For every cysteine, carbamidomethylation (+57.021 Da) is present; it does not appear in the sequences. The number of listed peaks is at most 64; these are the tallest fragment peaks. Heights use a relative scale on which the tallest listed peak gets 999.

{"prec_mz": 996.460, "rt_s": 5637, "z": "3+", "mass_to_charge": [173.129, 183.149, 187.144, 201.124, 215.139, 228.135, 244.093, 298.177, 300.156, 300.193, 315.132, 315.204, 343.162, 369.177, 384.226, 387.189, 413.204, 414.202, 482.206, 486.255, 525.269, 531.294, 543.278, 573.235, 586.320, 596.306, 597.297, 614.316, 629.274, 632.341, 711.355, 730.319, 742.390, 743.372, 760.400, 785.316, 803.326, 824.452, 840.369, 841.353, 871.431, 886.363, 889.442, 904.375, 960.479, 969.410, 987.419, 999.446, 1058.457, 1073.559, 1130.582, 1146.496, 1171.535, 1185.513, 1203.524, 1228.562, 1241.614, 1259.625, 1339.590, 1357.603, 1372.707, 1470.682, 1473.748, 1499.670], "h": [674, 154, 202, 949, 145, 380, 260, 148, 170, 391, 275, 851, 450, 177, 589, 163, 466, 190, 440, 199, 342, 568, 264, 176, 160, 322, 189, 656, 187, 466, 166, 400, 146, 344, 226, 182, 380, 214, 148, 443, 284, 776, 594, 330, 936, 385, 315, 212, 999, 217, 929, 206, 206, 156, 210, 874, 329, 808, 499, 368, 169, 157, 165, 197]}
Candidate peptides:
1. SLVQDAPLSDCTETIEGLAEQTFS[Phospho]PAK: 99%
Molecular formula: C124H200N31O50PS
Calculated mass: 2986.3519 Da
Backbone bonds with an ion: 15 of 26
Source protein: Alpha-adducin (Add1, E9Q1K3)
Taxon: Mus musculus
Fragment annotation:
ion	m/z
a2	173.13
internal TI-CO	187.14
b2	201.12
internal TI	215.14
internal VQ	228.14
internal QD	244.09
y3-NH3	298.18
internal IEG	300.16
b3	300.19
internal QDA	315.13
y3	315.20
internal VQD	343.16
y4-H3PO4	384.23
internal PLSD	413.20
internal VQDA	414.20
y4	482.21
b5-H2O	525.27
y5-H3PO4	531.29
b5	543.28
internal PLSDC	573.24
a6	586.32
b6-H2O	596.31
b6	614.32
y5	629.27
y6-H3PO4	632.34
y6	730.32
y7-H3PO4	760.40
b8	824.45
y7-H2O	840.37
y7-NH3	841.35
y8-H3PO4	889.44
y9-H3PO4	960.48
y8-H2O	969.41
y8	987.42
y9	1058.46
y10-H3PO4	1073.56
y11-H3PO4	1130.58
y10	1171.54
y11	1228.56
y12-H3PO4	1259.63
y12-H2O	1339.59
y12	1357.60
y13-H3PO4	1372.71
y13	1470.68
y14-H3PO4	1473.75
b14-H2O	1499.67

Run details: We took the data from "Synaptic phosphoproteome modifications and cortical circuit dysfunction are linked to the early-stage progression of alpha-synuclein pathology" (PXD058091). The sample was obtained from Mus musculus. Sample details: strain: C57; material: sensorimotor cortex homogenate; treatment: alpha-synuclein preformed fibrils; time: 3 months post-injection; extract: phosphopeptide enrichment (PolyMAC). The digestion used trypsin. For these measurements the instrument was Orbitrap Fusion Lumos and fragmentation was done by HCD.